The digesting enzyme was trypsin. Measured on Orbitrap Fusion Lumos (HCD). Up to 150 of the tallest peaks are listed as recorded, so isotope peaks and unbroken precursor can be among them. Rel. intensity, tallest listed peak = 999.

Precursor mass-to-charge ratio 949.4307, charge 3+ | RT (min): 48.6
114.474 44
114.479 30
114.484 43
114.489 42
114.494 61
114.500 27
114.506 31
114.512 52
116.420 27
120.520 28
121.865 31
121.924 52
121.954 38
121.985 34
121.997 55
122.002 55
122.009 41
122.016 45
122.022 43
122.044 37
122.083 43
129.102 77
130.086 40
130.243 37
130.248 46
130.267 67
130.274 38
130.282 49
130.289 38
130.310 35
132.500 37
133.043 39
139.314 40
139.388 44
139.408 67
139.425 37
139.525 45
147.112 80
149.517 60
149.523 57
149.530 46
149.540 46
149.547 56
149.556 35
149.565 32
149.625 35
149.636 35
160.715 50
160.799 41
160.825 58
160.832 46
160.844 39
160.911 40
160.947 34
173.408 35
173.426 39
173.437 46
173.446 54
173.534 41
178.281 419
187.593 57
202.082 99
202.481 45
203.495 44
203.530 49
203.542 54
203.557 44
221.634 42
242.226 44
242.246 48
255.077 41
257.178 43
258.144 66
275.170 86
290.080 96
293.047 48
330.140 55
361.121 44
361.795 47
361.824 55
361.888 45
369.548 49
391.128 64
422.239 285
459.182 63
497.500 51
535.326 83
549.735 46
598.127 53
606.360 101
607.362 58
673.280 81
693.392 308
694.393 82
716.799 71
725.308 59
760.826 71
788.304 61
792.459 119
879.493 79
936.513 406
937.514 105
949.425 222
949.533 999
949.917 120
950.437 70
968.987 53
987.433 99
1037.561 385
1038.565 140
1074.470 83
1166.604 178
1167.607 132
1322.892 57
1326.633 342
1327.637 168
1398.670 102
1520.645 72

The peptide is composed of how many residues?
It contains 27 residues.

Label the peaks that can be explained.
* 129.102 = y(1)-H2O
* 130.086 = y(1)-NH3
* 133.043 = immonium C(cam)
* 147.112 = y(1)
* 202.082 = b(2)
* 258.144 = y(2)-NH3
* 275.170 = y(2)
* 290.080 = int C(+57.02)E
* 330.140 = b(3)
* 391.128 = int C(+57.02)ET
* 422.239 = y(3)
* 459.182 = b(4)
* 535.326 = y(4)
* 606.360 = y(5)
* 607.362 = y(5) isotope
* 673.280 = b(6)
* 693.392 = y(6)
* 694.393 = y(6) isotope
* 716.799 = b(14)-NH3²⁺
* 725.308 = b(14)²⁺
* 760.826 = b(15)²⁺
* 788.304 = b(7)
* 792.459 = y(7)
* 879.493 = y(8)
* 936.513 = y(9)
* 937.514 = y(9) isotope
* 949.425 = precursor³⁺
* 987.433 = b(9)
* 1037.561 = y(10)
* 1038.565 = y(10) isotope
* 1074.470 = b(10)
* 1166.604 = y(11)
* 1167.607 = y(11) isotope
* 1326.633 = y(12)
* 1327.637 = y(12) isotope
* 1520.645 = b(15)

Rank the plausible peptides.
SNQEDVDKASSSNSAC(+57.02)ETGSVSALFQK - confident, 99%

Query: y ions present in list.
y1, y2, y3, y4, y5, y6, y7, y8, y9, y10, y11 and y12.